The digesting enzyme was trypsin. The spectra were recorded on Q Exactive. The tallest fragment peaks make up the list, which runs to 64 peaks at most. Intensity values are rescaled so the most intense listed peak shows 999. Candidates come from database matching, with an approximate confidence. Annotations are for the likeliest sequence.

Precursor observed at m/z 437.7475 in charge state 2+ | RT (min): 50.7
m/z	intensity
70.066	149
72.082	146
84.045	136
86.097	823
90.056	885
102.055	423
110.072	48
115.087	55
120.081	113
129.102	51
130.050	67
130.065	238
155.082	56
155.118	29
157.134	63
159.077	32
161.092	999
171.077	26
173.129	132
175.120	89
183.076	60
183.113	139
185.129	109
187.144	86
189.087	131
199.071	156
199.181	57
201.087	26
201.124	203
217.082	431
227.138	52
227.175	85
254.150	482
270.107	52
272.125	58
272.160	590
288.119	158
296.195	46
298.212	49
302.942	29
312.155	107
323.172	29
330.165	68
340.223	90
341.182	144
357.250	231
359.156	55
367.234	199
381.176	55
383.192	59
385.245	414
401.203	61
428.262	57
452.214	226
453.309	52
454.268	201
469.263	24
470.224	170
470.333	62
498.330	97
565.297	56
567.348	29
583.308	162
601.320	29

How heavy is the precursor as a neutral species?
Applying (m/z − 1.00728) × 2 yields 873.480 Da.

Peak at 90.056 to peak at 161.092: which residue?
Gap of 71.036 observed, consistent with residue mass 71.037 for alanine (A).

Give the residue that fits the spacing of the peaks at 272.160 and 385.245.
Delta = 113.085; match: leucine or isoleucine (L/I) (residue mass 113.084).

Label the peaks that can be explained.
90.06 = y1, 161.09 = y2, 201.12 = b2, 272.16 = b3, 385.25 = b4, 498.33 = b5, 272.13 = y3-H2O, 359.16 = y4-H2O, 183.11 = b2-H2O, 254.15 = b3-H2O, 367.23 = b4-H2O, 567.35 = b6-H2O, 173.13 = a2, 357.25 = a4, 470.33 = a5, 157.13 = AL-CO internal, 159.08 = SA internal, 183.08 = EA-H2O internal, 185.13 = AL internal, 189.09 = SE-CO internal, 199.07 = SE-H2O internal, 199.18 = LL-CO internal, 201.09 = EA internal, 217.08 = SE internal, 227.18 = LL internal, 270.11 = SEA-H2O internal, 288.12 = SEA internal, 298.21 = ALL internal, 312.16 = LSE-H2O internal, 330.17 = LSE internal, 401.20 = LSEA internal, 84.05 = immonium E-H2O, 86.10 = immonium L/I, 102.06 = immonium E

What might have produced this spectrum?
LSALLSEAA, 99%

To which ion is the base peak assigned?
At m/z 161.092: y2, corresponding to the last 2 residues (AA), charge 1+.